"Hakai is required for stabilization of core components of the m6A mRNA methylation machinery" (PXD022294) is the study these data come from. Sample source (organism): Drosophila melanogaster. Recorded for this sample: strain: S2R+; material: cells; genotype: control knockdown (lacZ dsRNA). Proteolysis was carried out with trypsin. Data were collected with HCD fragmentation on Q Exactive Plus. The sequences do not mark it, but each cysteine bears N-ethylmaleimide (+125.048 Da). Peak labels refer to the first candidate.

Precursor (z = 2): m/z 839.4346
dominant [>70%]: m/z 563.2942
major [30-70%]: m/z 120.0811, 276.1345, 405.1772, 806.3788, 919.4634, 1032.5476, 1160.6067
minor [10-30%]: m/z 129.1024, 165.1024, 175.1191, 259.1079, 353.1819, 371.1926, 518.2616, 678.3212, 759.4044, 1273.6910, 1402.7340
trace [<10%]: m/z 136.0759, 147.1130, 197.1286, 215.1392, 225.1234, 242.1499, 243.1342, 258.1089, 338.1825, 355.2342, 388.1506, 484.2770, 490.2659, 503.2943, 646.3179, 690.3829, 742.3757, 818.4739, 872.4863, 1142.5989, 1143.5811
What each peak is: 563.2942 (y4), 405.1772 (b3), 276.1345 (b2), 919.4634 (y7), 120.0811 (immonium F), 1160.6067 (y9), 806.3788 (y6), 1032.5476 (y8), 1402.7340 (y11), 1273.6910 (y10), 678.3212 (y5), 371.1926 (int(QEI)), 518.2616 (b4), 175.1191 (y1), 259.1079 (b2-NH3), 353.1819 (int(QEI-H2O)), 759.4044 (b6), 258.1089 (int(QE)), 1143.5811 (y9-NH3), 646.3179 (b5), 490.2659 (a4), 136.0759 (immonium Y), 388.1506 (b3-NH3), 215.1392 (int(EI-CO)), 242.1499 (int(IQ)), 243.1342 (int(EI)), 484.2770 (int(EIQL)), 872.4863 (b7), 1142.5989 (y9-H2O), 355.2342 (int(IQL)), 338.1825 (y2), 225.1234 (int(EI-H2O)), 742.3757 (b6-NH3)
Best candidate: FQEIQLIQDPQYR
Probability correct: 99%
Close rivals: none in contention
Formula: C76H116N20O23 | Monoisotopic mass: 1676.8522 Da | Precursor error: +1.4 ppm